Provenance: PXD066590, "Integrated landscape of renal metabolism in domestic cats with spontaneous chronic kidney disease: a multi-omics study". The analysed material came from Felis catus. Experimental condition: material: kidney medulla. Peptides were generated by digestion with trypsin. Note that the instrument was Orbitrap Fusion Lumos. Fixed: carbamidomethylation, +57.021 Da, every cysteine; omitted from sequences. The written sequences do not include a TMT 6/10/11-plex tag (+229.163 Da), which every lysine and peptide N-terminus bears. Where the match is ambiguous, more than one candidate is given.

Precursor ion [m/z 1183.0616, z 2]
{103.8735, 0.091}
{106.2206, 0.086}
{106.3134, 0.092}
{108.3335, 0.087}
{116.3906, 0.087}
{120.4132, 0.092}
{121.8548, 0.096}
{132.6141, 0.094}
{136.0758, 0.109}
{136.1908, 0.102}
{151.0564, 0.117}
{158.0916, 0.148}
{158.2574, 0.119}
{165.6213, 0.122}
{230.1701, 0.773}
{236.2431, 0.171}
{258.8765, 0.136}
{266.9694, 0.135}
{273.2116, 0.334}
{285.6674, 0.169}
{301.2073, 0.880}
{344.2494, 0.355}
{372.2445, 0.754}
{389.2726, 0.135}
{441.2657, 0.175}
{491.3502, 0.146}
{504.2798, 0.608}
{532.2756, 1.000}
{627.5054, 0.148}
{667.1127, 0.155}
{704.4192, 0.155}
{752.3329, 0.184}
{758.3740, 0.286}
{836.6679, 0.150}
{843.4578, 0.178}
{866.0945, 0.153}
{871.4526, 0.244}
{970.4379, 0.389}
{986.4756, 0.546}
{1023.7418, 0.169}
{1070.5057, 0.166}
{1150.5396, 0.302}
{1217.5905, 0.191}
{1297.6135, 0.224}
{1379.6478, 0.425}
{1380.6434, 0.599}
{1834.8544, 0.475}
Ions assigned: {"136.0758": "imm. Y", "158.0916": "y1-NH3", "230.1701": "tag ion", "273.2116": "a1", "301.2073": "b1", "344.2494": "a2", "372.2445": "b2", "504.2798": "a3", "532.2756": "b3", "752.3329": "y7", "758.3740": "b5", "843.4578": "a6", "871.4526": "b6", "970.4379": "y9", "986.4756": "b7", "1379.6478": "y12", "1380.6434": "y12 iso1"}
Leading candidate: AACPELDYFVAFSSVSCGR 90%
Calculated mass: 2364.1081 Da
Error: +0.2 ppm
Explained intensity: 63%
From protein: Fatty acid synthase (FASN, A0ABI7YDG3)
Species: Felis catus
Precursor neutral mass: 2364.109 Da
Residues whose order the peaks leave open: P4-E5, Y8-V10, A11-F12, S13-R19